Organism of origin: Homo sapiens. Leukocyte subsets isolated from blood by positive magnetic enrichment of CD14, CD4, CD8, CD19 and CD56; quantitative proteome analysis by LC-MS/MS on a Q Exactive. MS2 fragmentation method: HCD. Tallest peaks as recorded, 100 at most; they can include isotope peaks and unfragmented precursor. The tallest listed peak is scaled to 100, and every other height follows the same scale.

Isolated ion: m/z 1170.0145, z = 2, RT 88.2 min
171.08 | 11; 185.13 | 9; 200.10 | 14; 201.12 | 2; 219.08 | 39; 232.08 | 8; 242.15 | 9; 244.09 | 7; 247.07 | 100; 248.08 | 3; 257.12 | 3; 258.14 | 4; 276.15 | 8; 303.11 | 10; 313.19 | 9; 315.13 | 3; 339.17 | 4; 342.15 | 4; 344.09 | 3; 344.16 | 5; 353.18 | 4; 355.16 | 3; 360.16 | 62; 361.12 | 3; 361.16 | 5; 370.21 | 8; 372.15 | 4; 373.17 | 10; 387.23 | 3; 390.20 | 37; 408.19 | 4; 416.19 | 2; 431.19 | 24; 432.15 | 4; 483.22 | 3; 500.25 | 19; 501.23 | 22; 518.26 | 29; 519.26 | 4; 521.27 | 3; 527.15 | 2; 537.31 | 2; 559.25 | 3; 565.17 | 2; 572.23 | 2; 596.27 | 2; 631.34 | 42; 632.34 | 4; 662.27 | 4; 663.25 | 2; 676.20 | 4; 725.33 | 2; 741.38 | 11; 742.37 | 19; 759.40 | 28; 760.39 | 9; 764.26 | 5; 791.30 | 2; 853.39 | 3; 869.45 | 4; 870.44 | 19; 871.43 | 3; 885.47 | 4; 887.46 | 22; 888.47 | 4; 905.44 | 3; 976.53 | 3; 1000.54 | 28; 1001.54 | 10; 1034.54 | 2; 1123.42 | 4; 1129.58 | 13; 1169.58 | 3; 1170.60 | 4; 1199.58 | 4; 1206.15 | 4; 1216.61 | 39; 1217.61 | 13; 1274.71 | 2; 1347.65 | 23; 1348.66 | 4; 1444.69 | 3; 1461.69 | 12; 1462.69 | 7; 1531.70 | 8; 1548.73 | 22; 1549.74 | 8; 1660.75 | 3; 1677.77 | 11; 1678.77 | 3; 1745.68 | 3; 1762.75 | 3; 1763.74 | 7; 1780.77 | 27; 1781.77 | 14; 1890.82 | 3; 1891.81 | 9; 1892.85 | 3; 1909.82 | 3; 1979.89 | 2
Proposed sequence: (ac)-M(ox)LAQC(cam)ESNMSELQQLQNEK
Conf.: probable
Could also be: (ac)-M(ox)LQAC(cam)ESNMSELQQLQNEK [unlikely]
Modifications: acetylation on the N-terminus, oxidation on M1 and carbamidomethylation on C5
Chemical formula: C93H155N27O37S3
Intensity explained: 59%
Bond coverage: 13 of 18
Species: Homo sapiens
Measured neutral mass: 2338.014 Da
Order taken from the database: M1-C5, E18-K19
Fragment matches (top candidate): internal LA (185.13) | internal AQ (200.10) | internal MS (219.08) | internal LQ (242.15) | internal NE (244.09) | internal QQ (257.12) | y2-H2O (258.14) | y2 (276.15) | internal LAQ (313.19) | internal LQQ (370.21) | internal QNE (372.15) | y3-NH3 (373.17) | y3 (390.20) | y4-H2O (500.25) | y4-NH3 (501.23) | y4 (518.26) | y4 M+1 (519.26) | y5 (631.34) | y5 M+1 (632.34) | b5 (662.27) | y6-H2O (741.38) | y6-NH3 (742.37) | y6 (759.40) | b6 (791.30) | y7-H2O (869.45) | y7-NH3 (870.44) | y7 (887.46) | y7 M+1 (888.47) | y8 (1000.54) | y8 M+1 (1001.54) | b9 (1123.42) | y9 (1129.58) | y10-NH3 (1199.58) | y10 (1216.61) | y10 M+1 (1217.61) | y11 (1347.65) | y11 M+1 (1348.66) | y12 (1461.69) | y12 M+1 (1462.69) | y13-NH3 (1531.70) | y13 (1548.73) | y13 M+1 (1549.74) | y14-NH3 (1660.75) | y14 (1677.77) | y14 M+1 (1678.77)